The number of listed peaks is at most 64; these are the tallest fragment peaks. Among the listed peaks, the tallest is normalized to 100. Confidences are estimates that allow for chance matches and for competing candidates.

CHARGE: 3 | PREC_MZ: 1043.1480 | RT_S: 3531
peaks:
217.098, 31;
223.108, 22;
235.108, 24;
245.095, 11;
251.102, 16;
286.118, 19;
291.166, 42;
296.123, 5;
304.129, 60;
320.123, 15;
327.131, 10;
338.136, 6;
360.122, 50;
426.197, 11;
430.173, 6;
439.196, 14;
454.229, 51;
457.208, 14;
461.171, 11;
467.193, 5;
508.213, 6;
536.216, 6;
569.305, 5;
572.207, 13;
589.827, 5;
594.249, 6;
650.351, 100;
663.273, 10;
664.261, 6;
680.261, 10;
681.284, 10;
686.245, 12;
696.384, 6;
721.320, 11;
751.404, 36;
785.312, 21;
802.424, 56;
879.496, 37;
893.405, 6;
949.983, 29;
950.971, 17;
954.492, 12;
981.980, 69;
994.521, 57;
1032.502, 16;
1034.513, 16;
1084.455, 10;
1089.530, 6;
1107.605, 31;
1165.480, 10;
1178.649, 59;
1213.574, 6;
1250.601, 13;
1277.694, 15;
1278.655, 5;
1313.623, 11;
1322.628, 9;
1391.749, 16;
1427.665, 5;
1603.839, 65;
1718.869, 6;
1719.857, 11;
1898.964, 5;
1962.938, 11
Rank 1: FSSYSGSSFNTPM(+15.99)DPDNVAIDKTPVYSGK
Confidence in the match: firm, 99%
Mods: oxidation on M13; Theoretical neutral mass: 3126.4128 Da; Precursor error: +3.0 ppm; Cleavages seen: 16 of 28; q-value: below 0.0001; Protein's organism: Dreissena polymorpha; Precursor neutral mass: 3126.422 Da
Labelled peaks:
  217.10 b2-H2O
  223.11 internal-SY-CO
  235.11 b2
  245.10 internal-PM(+15.99)
  251.10 internal-SY
  291.17 y3
  304.13 b3-H2O
  320.12 internal-SSY-H2O
  327.13 internal-PDN
  338.14 internal-SSY
  360.12 internal-PM(+15.99)D
  426.20 internal-PDNV
  454.23 y4
  461.17 internal-TPM(+15.99)D
  467.19 b4-H2O
  589.83 y11++
  650.35 y6
  686.25 internal-PM(+15.99)DPDN
  696.38 y13++
  751.40 y7
  785.31 b8-H2O
  802.42 y15++
  879.50 y8
  949.98 y18-CH4SO++
  981.98 y18++
  994.52 y9
  1032.50 y19++
  1089.53 y20++
  1107.61 y10
  1165.48 b11
  1178.65 y11
  1277.69 y12
  1313.62 y25-NH3++
  1391.75 y13
  1603.84 y15
  1718.87 y16
  1962.94 y18

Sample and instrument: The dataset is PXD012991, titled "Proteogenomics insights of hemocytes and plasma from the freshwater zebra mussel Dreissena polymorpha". The sample analysed here came from Dreissena polymorpha. Protease for the digest: trypsin. Spectra were acquired on Q Exactive.